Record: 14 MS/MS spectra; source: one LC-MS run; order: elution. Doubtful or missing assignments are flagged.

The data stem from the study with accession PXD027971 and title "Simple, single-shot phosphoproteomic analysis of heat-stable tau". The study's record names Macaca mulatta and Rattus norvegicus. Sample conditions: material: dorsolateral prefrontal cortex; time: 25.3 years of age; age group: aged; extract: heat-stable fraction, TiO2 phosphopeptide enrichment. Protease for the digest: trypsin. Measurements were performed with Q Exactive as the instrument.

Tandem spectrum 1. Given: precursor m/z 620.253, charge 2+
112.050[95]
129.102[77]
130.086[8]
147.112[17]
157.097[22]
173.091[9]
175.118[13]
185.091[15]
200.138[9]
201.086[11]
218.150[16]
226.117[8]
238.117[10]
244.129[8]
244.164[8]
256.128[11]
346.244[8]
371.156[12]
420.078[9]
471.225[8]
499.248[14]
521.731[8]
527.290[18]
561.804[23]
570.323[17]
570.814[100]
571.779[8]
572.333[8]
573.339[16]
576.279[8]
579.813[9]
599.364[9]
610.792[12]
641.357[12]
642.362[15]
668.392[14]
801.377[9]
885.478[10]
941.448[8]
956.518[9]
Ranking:
- AEAS[Phospho]PNDTAGAR (90%)
Molecular formula: C45H75N16O23P
Neutral mass: 1238.491 Da
Order taken from the database: A1-E2, A3-S4, P5-A11
Identified fragments:
a2: 173.091
y1: 175.118
b2: 201.086
a3: 244.129
y10-H3PO4^2+: 471.225
y8: 801.377
y10-H3PO4: 941.448

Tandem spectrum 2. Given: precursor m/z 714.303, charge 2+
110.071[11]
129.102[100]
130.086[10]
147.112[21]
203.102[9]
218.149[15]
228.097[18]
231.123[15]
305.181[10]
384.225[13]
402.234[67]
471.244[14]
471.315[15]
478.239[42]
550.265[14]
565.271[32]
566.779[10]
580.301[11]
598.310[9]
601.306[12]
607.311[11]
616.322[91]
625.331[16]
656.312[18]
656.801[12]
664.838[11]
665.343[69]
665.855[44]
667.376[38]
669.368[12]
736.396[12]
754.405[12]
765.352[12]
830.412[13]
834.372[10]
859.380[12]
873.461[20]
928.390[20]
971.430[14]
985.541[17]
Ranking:
- TEKHS[Phospho]PVS[Phospho]PSAK (98%)
Molecular formula: C54H92N16O25P2
Neutral mass: 1426.591 Da
Order taken from the database: T1-S5, P6-S8
Identified fragments:
immonium H: 110.071
y1-H2O: 129.102
y1-NH3: 130.086
y1: 147.112
a2: 203.102
y2: 218.149
y3: 305.181
y4-H2O: 384.225
y4: 402.234
b4-H2O: 478.239
y10-H3PO4^2+: 550.265
b5-H3PO4: 565.271
y7-H3PO4: 667.376
y7: 765.352
y8-H3PO4: 834.372
b8-H3PO4: 928.390
y9-H3PO4: 971.430

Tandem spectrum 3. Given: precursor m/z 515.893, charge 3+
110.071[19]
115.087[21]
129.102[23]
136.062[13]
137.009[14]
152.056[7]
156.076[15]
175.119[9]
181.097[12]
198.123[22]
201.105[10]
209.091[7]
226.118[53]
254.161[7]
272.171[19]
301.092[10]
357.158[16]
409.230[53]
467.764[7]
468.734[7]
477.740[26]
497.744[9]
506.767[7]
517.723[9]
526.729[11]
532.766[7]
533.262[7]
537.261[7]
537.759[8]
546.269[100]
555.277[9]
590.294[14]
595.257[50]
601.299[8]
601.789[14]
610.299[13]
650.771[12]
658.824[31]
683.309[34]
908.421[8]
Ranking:
- MPQPSSGRES[Phospho]PRH (90%)
Molecular formula: C59H97N22O23PS
Neutral mass: 1544.657 Da
Order taken from the database: M1-Q3, P4-S10, P11-R12
Identified fragments:
immonium H: 110.071
y1: 156.076
internal PQ-CO: 198.123
a2: 201.105
internal PQ: 226.118
internal PR: 254.161
b3: 357.158
y3: 409.230
y9-H3PO4^2+: 497.744
y10-H3PO4^2+: 546.269
y10^2+: 595.257
y11-H3PO4^2+: 610.299
y11-NH3^2+: 650.771
y12-H3PO4^2+: 658.824

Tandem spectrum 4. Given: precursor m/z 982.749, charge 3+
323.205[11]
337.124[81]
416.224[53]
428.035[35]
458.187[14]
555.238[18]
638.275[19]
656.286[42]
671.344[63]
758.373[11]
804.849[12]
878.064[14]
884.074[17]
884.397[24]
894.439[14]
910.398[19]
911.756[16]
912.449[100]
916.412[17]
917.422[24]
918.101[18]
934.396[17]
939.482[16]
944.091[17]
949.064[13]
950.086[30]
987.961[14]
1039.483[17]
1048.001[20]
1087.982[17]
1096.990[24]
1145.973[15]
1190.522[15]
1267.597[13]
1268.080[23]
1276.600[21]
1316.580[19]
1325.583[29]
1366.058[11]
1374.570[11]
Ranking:
- TPPSSGEPPKSGDRSGYS[Phospho]S[Phospho]PGSPGTPGSR (30%)
- TPPSSGEPPKS[Phospho]GDRSGYSS[Phospho]PGSPGTPGSR (25%)
- TPPSSGEPPKSGDRS[Phospho]GYSS[Phospho]PGSPGTPGSR (20%)
- TPPSSGEPPKSGDRSGY[Phospho]SS[Phospho]PGSPGTPGSR (10%)
- something unlisted (15%)
Neutral mass: 2945.225 Da
Identified fragments for the leading candidate:
internal PPK: 323.205
y4: 416.224
internal PSSGE: 458.187
internal PPSSGE: 555.238
b7-H2O: 638.275
b7: 656.286
y7: 671.344
y8: 758.373
y10-H2O: 894.439
y10: 912.449
b18^2+: 934.396
y28^3+: 949.064
p-H3PO4^3+: 950.086
y22-H3PO4^2+: 1096.990
y22^2+: 1145.973
y27-H3PO4^2+: 1325.583
y27-NH3^2+: 1366.058
y27^2+: 1374.570

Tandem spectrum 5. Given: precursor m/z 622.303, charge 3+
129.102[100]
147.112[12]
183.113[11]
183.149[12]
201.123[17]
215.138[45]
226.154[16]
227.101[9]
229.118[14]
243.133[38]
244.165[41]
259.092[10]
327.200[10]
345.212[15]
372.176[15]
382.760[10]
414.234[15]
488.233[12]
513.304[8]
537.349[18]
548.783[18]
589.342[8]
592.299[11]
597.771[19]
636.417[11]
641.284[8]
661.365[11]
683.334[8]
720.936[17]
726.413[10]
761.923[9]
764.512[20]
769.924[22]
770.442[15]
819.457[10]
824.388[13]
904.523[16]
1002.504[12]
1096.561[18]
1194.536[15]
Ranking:
- IEEVLSPEGSPSKS[Phospho]PTK (95%)
Molecular formula: C77H130N19O32P
Neutral mass: 1863.887 Da
Order taken from the database: I1-E2, V4-L5, P7-S10, P11-S14, P15-T16
Identified fragments:
y1-H2O: 129.102
y1: 147.112
a2: 215.138
b2: 243.133
y3-H2O: 327.200
y3: 345.212
b3: 372.176
y4-H3PO4: 414.234
y11-H3PO4^2+: 548.783
y12-H3PO4^2+: 592.299
y11^2+: 597.771
y12^2+: 641.284
y7-H3PO4: 726.413
y7: 824.388
y11-H3PO4: 1096.561
y11: 1194.536

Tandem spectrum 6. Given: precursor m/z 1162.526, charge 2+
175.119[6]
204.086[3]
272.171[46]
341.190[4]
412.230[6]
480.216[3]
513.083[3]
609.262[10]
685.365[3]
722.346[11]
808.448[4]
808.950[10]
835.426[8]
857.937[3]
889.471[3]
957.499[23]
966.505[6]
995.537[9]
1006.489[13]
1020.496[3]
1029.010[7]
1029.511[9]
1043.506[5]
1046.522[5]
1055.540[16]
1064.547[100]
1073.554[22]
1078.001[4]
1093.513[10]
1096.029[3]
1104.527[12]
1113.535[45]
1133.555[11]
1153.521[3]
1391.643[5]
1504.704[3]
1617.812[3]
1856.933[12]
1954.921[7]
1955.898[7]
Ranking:
- VDHGAEIITQS[Phospho]PGRSSVAS[Phospho]PR (90%)
- VDHGAEIIT[Phospho]QSPGRSSVAS[Phospho]PR (5%)
Molecular formula: C90H152N30O38P2
Neutral mass: 2323.037 Da
Order taken from the database: V1-A5, T9-S11, P12-S19
Identified fragments for the leading candidate:
y1: 175.119
y2: 272.171
y3-H3PO4: 341.190
y4-H3PO4: 412.230
b5: 480.216
b6: 609.262
y7-H3PO4: 685.365
b7: 722.346
b8: 835.426
y10-H3PO4: 995.537
y19-H3PO4^2+: 1006.489
b10-H2O: 1046.522
y10: 1093.513
p-H3PO4^2+: 1113.535
b11-H3PO4: 1133.555
p-H2O^2+: 1153.521
y13-H3PO4: 1391.643

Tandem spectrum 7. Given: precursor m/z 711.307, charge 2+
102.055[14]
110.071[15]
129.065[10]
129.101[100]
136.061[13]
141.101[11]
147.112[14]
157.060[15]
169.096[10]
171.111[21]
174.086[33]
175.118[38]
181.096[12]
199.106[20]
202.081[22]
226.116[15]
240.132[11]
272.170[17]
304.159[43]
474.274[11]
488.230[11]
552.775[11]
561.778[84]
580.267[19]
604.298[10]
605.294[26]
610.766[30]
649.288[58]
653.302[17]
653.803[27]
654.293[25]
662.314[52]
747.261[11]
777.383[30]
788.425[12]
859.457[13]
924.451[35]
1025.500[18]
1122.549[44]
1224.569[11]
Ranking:
- NSPTFKS[Phospho]FEER (99%)
Molecular formula: C59H89N16O23P
Neutral mass: 1420.599 Da
Order taken from the database: N1-S2, P3-K6, F8-E9
Identified fragments:
immonium E: 102.055
internal PT-CO: 171.111
a2: 174.086
y1: 175.118
internal PT-H2O: 181.096
internal PT: 199.106
b2: 202.081
y2: 304.159
y9-H3PO4^2+: 561.778
y4: 580.267
y10-H3PO4^2+: 605.294
y9^2+: 610.766
y5-H3PO4: 649.288
p-H3PO4^2+: 662.314
y5: 747.261
y6-H3PO4: 777.383
y7-H3PO4: 924.451
y8-H3PO4: 1025.500
y9-H3PO4: 1122.549

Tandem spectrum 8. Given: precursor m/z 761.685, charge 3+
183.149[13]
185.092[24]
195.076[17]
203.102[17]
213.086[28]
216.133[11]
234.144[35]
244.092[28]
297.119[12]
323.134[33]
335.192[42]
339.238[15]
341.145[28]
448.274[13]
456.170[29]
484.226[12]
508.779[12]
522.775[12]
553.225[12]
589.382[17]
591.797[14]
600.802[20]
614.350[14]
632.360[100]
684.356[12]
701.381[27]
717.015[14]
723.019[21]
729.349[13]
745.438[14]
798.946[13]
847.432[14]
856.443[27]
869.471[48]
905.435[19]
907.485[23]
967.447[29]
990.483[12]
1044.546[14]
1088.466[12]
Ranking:
- ETQDPLKLHSS[Phospho]PAS[Phospho]PSLTSK (75%)
- ETQDPLKLHS[Phospho]SPAS[Phospho]PSLTSK (10%)
- something unlisted (15%)
Neutral mass: 2282.033 Da
Identified fragments for the leading candidate:
internal PS: 185.092
a2: 203.102
b2-H2O: 213.086
y2-H2O: 216.133
y2: 234.144
internal QD: 244.092
y3: 335.192
internal PLK: 339.238
b3-H2O: 341.145
y4: 448.274
b4-H2O: 456.170
y9^2+: 484.226
b9-H2O^2+: 522.775
b5-H2O: 553.225
internal PLKLH: 589.382
y6-H2O: 614.350
y6: 632.360
y7-H3PO4: 701.381
y16-H3PO4^2+: 856.443
y9-H3PO4: 869.471
y16^2+: 905.435
b8-H2O: 907.485
y9: 967.447
b9-H2O: 1044.546

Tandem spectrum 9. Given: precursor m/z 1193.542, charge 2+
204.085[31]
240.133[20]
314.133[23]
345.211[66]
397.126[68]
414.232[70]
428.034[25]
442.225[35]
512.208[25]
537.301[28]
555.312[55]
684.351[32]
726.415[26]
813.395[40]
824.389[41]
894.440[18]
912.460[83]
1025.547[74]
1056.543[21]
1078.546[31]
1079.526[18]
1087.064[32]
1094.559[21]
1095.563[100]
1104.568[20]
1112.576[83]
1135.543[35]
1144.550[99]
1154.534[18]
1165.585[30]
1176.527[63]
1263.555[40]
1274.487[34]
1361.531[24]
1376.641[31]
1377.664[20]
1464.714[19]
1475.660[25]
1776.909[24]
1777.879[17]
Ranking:
- SPEKIEEVLSPEGS[Phospho]PSKS[Phospho]PTK (98%)
Molecular formula: C96H162N24O42P2
Neutral mass: 2385.069 Da
Order taken from the database: S1-E3, P11-S14, P15-K17, P19-K21
Identified fragments:
b3: 314.133
y3: 345.211
y4-H3PO4: 414.232
b4: 442.225
y4: 512.208
b5-H2O: 537.301
b5: 555.312
b6: 684.351
y7-H3PO4: 726.415
b7: 813.395
y7: 824.389
b8: 912.460
b9: 1025.547
b10-H2O: 1094.559
b10: 1112.576
p-H3PO4^2+: 1144.550
y11-H3PO4: 1176.527
y12-H3PO4: 1263.555
y11: 1274.487
y12: 1361.531
y13-H3PO4: 1376.641
b14-H3PO4: 1464.714

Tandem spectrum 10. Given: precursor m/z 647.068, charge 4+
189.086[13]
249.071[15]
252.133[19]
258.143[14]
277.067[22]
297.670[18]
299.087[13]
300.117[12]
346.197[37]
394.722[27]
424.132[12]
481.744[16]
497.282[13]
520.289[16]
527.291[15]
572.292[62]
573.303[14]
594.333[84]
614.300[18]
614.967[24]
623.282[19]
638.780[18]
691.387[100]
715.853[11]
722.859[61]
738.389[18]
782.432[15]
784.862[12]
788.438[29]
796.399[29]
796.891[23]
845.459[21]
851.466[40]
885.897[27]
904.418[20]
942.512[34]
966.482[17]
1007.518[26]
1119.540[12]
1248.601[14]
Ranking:
- AADRLPNLSS[Phospho]PSAEGPPGPPPGPAPR (65%)
- AADRLPNLS[Phospho]SPSAEGPPGPPPGPAPR (20%)
- AADRLPNLSSPS[Phospho]AEGPPGPPPGPAPR (5%)
Neutral mass: 2584.243 Da
Identified fragments for the leading candidate:
internal GPP: 252.133
y6^2+: 297.670
y7^2+: 346.197
y8^2+: 394.722
y5: 497.282
y11^2+: 520.289
b5: 527.291
y6: 594.333
y7: 691.387
b7: 738.389
y8: 788.438
y9: 845.459
b8: 851.466
y10: 942.512
b10-H3PO4: 1007.518
y25-H2O^2+: 1248.601

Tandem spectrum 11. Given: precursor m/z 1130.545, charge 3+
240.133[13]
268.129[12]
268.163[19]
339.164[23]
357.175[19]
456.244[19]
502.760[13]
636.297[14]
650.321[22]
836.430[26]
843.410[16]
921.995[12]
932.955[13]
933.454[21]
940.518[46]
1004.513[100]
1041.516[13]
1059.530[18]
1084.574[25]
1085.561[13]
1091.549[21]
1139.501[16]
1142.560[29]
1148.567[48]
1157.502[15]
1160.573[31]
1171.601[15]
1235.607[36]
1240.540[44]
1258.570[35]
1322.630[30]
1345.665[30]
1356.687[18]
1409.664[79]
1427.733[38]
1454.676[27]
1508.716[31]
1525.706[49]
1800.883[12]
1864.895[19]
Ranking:
- KLS[Phospho]TTGSSDSITPVAPTSAVSSSGSPASVM[Oxidation]TNIR (25%)
- KLSTTGS[Phospho]SDSITPVAPTSAVSSSGSPASVM[Oxidation]TNIR (20%)
- KLSTTGSS[Phospho]DSITPVAPTSAVSSSGSPASVM[Oxidation]TNIR (20%)
- KLST[Phospho]TGSSDSITPVAPTSAVSSSGSPASVM[Oxidation]TNIR (10%)
- something unlisted (25%)
Neutral mass: 3388.613 Da
Identified fragments for the leading candidate:
internal PVA: 268.163
internal APTS: 357.175
internal PTSAV: 456.244
y9^2+: 502.760
y5: 650.321
y7: 836.430
y19^2+: 932.955
y19^2+ iso1: 933.454
y9-CH4SO: 940.518
y9: 1004.513
b11-H3PO4: 1059.530
y11-CH4SO: 1084.574
y10: 1091.549
b11-H2O: 1139.501
y11: 1148.567
b11: 1157.502
b12-H3PO4: 1160.573
y12-CH4SO: 1171.601
y12: 1235.607
b12-H2O: 1240.540
y13: 1322.630
y14-CH4SO: 1345.665
b14-H3PO4: 1356.687
y14: 1409.664
b15-H3PO4: 1427.733
b14: 1454.676
y15: 1508.716
b15: 1525.706
y19: 1864.895

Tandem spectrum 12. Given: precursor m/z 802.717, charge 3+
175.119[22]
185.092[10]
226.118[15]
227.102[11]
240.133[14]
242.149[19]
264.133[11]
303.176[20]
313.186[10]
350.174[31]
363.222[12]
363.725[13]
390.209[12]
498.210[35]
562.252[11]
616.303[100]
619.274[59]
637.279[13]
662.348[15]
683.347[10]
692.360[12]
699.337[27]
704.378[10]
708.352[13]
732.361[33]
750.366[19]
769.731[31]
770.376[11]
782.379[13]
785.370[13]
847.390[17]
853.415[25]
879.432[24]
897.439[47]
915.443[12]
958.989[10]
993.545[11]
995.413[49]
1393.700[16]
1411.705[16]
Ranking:
- ETDKYIKEFGSLPTT[Phospho]PSEQR (90%)
Molecular formula: C102H161N26O39P
Neutral mass: 2405.129 Da
Order taken from the database: E1-Y5, K7-L12, P13-T15, P16-E18
Identified fragments:
y1: 175.119
internal PS: 185.092
y2: 303.176
y6-H3PO4^2+: 350.174
y8^2+: 498.210
y5: 616.303
b5-H2O: 619.274
b5: 637.279
y6-H3PO4: 699.337
b6-H2O: 732.361
b6: 750.366
y8-H3PO4: 897.439
y8: 995.413
b12-H2O: 1393.700
b12: 1411.705

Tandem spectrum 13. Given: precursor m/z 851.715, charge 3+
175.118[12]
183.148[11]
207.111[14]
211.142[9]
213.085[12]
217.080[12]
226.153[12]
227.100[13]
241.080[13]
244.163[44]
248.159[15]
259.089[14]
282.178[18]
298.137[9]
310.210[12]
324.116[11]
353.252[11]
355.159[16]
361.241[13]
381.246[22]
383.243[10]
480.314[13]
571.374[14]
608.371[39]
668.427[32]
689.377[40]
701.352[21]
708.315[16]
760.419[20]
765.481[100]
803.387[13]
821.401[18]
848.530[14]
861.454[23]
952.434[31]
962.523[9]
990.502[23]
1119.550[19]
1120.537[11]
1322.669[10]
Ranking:
- SFSKEELMSS[Phospho]DLEETAGSTSLPK (55%)
- SFSKEELMS[Phospho]SDLEETAGSTSLPK (30%)
Neutral mass: 2552.123 Da
Identified fragments for the leading candidate:
a2: 207.111
y2-H2O: 226.153
y2: 244.163
y7: 689.377
b6: 708.315
y8: 760.419
b7-H2O: 803.387
b7: 821.401
y9: 861.454
b8: 952.434
y10: 990.502
y11: 1119.550

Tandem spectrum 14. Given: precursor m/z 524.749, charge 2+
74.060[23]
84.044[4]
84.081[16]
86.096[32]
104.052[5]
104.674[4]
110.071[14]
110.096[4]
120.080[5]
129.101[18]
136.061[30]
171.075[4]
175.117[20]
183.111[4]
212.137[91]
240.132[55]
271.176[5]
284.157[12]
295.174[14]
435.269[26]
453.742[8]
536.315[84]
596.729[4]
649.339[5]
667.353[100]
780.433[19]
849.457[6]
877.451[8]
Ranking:
- TS[Phospho]LMTFLR (85%)
- T[Phospho]SLMTFLR (10%)
Molecular formula: C43H74N11O15PS
Neutral mass: 1047.483 Da
Order taken from the database: T1-S2, F6-L7
Identified fragments for the leading candidate:
a1: 74.060
immonium L/I: 86.096
immonium M: 104.052
immonium F: 120.080
b2-H3PO4: 171.075
y1: 175.117
y2-NH3: 271.176
b3-H3PO4: 284.157
y3: 435.269
y4: 536.315
y5-H2O: 649.339
y5: 667.353
y6: 780.433
y7-H3PO4: 849.457